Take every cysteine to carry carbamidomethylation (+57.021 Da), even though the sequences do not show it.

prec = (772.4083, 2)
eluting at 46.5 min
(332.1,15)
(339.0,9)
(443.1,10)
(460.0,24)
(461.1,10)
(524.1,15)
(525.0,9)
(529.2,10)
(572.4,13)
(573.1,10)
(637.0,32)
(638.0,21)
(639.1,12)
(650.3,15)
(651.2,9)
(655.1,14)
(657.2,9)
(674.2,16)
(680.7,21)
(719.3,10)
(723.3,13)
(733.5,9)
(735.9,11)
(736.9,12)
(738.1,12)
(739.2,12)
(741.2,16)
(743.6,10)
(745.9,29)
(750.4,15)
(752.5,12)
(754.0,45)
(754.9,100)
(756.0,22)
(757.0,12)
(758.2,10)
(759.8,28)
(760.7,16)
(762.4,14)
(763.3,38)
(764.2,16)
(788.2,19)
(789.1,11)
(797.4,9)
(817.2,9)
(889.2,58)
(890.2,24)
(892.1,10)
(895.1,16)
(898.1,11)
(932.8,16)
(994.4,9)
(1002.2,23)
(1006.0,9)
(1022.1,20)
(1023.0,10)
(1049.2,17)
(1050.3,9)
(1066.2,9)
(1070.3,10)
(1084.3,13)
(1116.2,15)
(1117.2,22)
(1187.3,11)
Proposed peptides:
* ENIANLTNTIQANK, probability 0.99
Modifications: none | Calculated monoisotopic mass: 1542.8002 Da | Error: +1.2 ppm | Intensity explained: 29% | Bonds covered: 6 of 13 | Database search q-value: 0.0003 | Measured neutral mass: 1542.802 Da
Ions assigned: 332.1 = y3; 339.0 = b3-H2O; 460.0 = y4; 461.1 = y4+i; 524.1 = b5-H2O; 573.1 = y5; 637.0 = b6-H2O; 655.1 = b6; 674.2 = y6; 738.1 = b7-H2O; 763.3 = p-H2O^2; 788.2 = y7; 789.1 = y7+i; 889.2 = y8; 890.2 = y8+i; 1084.3 = b10

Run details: Enzymatic digestion was performed using trypsin. MS2 fragmentation method: CID. Fragment tolerance: 0.5 m/z.